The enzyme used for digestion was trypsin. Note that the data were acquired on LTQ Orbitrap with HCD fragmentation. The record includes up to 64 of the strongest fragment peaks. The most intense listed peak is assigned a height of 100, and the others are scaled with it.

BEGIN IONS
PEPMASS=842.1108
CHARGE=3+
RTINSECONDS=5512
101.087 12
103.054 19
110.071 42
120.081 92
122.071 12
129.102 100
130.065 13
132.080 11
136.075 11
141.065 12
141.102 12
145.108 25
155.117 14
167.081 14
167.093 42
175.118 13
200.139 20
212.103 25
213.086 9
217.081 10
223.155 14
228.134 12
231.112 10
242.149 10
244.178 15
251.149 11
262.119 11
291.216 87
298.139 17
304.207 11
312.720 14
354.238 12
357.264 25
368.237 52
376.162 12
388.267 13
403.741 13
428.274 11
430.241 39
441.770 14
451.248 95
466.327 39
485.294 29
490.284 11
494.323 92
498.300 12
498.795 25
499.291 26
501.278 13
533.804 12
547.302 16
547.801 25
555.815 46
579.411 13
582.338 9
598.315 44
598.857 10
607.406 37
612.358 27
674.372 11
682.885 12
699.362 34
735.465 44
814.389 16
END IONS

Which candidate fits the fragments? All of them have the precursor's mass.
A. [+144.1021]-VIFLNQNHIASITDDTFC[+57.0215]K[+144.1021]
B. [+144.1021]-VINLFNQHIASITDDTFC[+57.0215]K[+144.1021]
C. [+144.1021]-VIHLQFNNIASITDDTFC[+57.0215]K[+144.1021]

C, which is [+144.1021]-VIHLQFNNIASITDDTFC[+57.0215]K[+144.1021].

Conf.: 99%
Peaks accounted for: 110.071 -> immonium H, 120.081 -> immonium F, 145.108 -> cleaved tag, 200.139 -> int NI-CO, 217.081 -> int TD, 223.155 -> int IH-CO, 228.134 -> int NI, 242.149 -> int LQ, 244.178 -> b1, 251.149 -> int IH, 262.119 -> int FN, 291.216 -> y1, 304.207 -> b4^2, 357.264 -> b2, 368.237 -> b5^2, 376.162 -> int FNN, 441.770 -> b6^2, 451.248 -> y2, 466.327 -> a3, 490.284 -> b7-NH3^2, 494.323 -> b3, 498.795 -> b7^2, 499.291 -> b7^2 13C, 547.302 -> b8-NH3^2, 555.815 -> b8^2, 579.411 -> a4, 598.315 -> y3, 607.406 -> b4, 612.358 -> b9^2, 699.362 -> y4, 735.465 -> b5, 814.389 -> y5